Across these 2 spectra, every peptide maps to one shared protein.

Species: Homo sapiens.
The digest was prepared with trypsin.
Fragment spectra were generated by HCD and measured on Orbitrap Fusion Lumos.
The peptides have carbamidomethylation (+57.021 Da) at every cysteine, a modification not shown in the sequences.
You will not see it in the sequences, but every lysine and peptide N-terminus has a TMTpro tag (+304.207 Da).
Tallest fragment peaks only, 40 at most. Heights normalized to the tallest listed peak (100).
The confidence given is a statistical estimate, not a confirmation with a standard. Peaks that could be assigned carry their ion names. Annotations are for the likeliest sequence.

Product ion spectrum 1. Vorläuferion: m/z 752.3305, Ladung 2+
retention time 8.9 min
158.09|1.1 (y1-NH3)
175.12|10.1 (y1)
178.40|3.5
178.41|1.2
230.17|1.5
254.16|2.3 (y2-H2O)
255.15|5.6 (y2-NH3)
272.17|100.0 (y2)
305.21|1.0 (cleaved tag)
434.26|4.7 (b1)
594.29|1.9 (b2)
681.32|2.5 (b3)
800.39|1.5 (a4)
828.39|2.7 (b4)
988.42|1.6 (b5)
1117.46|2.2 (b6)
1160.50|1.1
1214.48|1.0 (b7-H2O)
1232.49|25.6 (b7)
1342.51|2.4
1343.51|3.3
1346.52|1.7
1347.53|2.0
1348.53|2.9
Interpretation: ECSFCEDPR
Reliability: secure

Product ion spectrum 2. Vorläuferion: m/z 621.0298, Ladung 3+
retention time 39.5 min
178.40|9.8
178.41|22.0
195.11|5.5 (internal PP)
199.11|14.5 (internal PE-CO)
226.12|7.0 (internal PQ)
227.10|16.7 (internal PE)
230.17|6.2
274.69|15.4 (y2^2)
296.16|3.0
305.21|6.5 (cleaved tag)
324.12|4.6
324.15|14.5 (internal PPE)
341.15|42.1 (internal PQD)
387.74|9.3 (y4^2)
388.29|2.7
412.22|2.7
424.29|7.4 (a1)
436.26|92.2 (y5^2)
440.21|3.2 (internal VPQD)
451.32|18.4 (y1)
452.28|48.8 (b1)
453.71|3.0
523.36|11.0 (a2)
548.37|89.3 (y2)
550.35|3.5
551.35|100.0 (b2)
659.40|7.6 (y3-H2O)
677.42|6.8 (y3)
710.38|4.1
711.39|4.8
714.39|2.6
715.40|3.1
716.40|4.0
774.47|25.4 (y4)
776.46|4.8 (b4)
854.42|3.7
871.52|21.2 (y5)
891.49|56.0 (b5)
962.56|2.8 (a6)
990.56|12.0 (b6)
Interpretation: FVPQDVPPEPK
Reliability: secure

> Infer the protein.
PHD finger protein 14 (PHF14, O94880).

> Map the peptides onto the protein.
ECSFCEDPR (440-448), FVPQDVPPEPK (810-820).

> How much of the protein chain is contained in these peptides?
The coverage comes to 20 of 948 residues, or 2%.